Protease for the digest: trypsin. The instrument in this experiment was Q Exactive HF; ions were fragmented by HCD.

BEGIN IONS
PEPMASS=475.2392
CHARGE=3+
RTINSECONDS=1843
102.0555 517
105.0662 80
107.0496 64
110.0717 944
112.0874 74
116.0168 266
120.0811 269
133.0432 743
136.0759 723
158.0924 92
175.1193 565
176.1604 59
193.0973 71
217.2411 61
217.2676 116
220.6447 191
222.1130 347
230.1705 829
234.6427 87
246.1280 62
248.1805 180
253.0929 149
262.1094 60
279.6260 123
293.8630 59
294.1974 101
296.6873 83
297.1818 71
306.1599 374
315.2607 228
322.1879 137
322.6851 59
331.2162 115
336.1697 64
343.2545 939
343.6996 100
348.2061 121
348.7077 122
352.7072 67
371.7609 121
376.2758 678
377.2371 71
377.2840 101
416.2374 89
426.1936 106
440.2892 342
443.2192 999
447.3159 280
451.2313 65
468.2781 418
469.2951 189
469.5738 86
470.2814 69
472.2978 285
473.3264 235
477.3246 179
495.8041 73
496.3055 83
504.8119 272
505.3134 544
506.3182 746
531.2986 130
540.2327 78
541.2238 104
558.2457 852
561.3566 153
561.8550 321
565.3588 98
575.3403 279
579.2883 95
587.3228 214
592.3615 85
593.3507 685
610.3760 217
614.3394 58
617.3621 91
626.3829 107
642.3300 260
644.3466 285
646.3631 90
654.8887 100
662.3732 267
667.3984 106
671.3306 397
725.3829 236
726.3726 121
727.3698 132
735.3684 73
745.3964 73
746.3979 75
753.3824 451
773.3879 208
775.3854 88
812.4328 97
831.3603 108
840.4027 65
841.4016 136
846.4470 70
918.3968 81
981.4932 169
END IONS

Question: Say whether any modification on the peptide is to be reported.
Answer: Yes, it bears a TMT 6/10/11-plex tag on the N-terminus and carbamidomethylation on C4.

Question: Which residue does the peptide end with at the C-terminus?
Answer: The residue is arginine (R).

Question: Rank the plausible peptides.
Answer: [TMT6plex]-LYSC[Carbamidomethyl]LDHMR
Match confidence: 99%

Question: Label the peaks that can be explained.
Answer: 443.2192 is y_3; 110.0717 is immonium H; 343.2545 is b_1; 558.2457 is y_4; 230.1705 is cleaved tag; 506.3182 is b_2; 133.0432 is immonium C(cam); 136.0759 is immonium Y; 593.3507 is b_3; 175.1193 is y_1; 753.3824 is b_4; 671.3306 is y_5; 306.1599 is y_2; 222.1130 is y_3^2+; 575.3403 is b_3-18; 725.3829 is a_4; 315.2607 is a_1; 981.4932 is b_6; 253.0929 is internal DH; 279.6260 is y_4^2+; 831.3603 is y_6; 426.1936 is y_3-17; 565.3588 is a_3; 158.0924 is y_1-17; 918.3968 is y_7; 540.2327 is y_4-18; 112.0874 is immonium R-17; 735.3684 is b_4-18; 336.1697 is y_5^2+
Probable co-eluting peptide: [TMT6plex]-DAPELGYAK[TMT6plex]/3 at m/z 474.61, with 376.2758 is y_1; 416.2374 is b_2; 447.3159 is y_2; 610.3760 is y_3; 642.3300 is b_4; 667.3984 is y_4; 812.4328 is b_6